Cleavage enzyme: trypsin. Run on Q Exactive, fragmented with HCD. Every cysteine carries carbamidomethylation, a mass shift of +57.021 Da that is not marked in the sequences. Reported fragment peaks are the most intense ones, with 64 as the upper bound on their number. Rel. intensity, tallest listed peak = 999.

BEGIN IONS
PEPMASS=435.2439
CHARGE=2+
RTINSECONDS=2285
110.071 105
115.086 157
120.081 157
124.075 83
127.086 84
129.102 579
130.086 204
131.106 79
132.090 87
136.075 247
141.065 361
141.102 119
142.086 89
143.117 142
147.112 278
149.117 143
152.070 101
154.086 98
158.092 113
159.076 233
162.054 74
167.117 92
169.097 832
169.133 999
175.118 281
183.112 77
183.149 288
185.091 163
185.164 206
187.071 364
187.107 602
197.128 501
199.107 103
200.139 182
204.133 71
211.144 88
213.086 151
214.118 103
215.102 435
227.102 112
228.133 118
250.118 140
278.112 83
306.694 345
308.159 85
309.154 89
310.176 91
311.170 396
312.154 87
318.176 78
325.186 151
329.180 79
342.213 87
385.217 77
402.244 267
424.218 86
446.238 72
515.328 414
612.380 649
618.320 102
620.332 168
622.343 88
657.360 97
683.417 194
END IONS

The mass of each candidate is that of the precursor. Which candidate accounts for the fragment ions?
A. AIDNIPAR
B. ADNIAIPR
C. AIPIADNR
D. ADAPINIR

Option D, ADAPINIR. Number of matched b and y ions: 1 for A, 4 for B, 1 for C and 8 for D.

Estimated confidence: very high, 99%
Ions assigned: 158.092 (y1-NH3); 159.076 (a2); 175.118 (y1); 187.071 (b2); 306.694 (y5^2+); 325.186 (int(PIN)); 342.213 (y6^2+); 385.217 (y3-NH3); 402.244 (y3); 515.328 (y4); 612.380 (y5); 683.417 (y6)